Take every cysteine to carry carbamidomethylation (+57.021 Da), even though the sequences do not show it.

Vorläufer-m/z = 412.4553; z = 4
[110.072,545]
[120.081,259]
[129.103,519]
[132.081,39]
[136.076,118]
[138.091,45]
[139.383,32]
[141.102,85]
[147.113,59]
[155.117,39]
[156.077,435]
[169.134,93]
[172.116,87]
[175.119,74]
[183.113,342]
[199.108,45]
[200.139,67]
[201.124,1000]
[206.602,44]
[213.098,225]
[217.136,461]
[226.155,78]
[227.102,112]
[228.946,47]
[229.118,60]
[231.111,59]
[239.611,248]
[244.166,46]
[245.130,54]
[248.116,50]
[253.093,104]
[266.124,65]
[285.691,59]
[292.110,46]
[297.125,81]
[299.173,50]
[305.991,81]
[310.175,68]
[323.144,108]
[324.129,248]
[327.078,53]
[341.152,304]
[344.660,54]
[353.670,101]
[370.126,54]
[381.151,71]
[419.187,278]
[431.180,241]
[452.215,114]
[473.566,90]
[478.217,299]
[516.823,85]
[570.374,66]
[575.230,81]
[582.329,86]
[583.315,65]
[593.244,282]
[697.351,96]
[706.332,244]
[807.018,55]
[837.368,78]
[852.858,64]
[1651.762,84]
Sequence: DLKPENIMLN[Deamidated]HQGH 99%
Modifications: deamidation on N10 | Formula: C70H111N21O23S | Precursor error: +2.3 ppm | Species: Homo sapiens | Precursor neutral mass: 1645.792 Da
Matched peaks: 110.072 is imm(H), 156.077 is y_1, 199.108 is int. PE-CO, 201.124 is a_2, 213.098 is y_2, 217.136 is int. IM-CO, 226.155 is int. KP, 227.102 is int. PE, 229.118 is b_2, 239.611 is y_4 2+, 245.130 is int. IM, 253.093 is int. N[Deamidated]H, 266.124 is int. HQ, 297.125 is y_5 2+, 323.144 is y_3-H2O, 324.129 is y_3-NH3, 341.152 is y_3, 353.670 is y_6 2+, 381.151 is int. N[Deamidated]HQ, 419.187 is y_7 2+, 473.566 is y_12 3+, 478.217 is y_4, 583.315 is b_5, 593.244 is y_5, 697.351 is b_6, 706.332 is y_6, 837.368 is y_7

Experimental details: Taxonomy: Homo sapiens. For these spectra the fragmentation method was HCD.